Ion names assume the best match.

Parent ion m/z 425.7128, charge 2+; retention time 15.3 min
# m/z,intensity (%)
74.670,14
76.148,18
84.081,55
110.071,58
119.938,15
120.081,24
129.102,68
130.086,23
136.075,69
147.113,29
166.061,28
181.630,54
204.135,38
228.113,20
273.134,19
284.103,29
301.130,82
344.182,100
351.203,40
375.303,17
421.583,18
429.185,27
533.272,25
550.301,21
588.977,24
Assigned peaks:
147.113: y1 +K
204.135: y2 +G
351.203: y3 +F
550.301: y5 +QA
344.182: y6++ +H
301.130: b2 +YH
429.185: b3 +Q
129.102: y1-H2O
130.086: y1-NH3
533.272: y5-NH3
273.134: a2
84.081: Imm-K-NH3
110.071: Imm-H
120.081: Imm-F
136.075: Imm-Y
Best match: YHQAFGK
Probability correct: 0.99
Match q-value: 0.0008; Peptide ends: one end was not made by the enzyme

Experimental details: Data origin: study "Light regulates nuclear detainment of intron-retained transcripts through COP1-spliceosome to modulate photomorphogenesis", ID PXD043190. The sample derives from Arabidopsis thaliana. Conditions of this sample: genotype: DCS2 overexpression (YFP tag); treatment: immunoprecipitation bait DCS2 (YFP tag). Enzyme used for proteolysis: trypsin. Fragmentation: HCD; instrument: Orbitrap Fusion.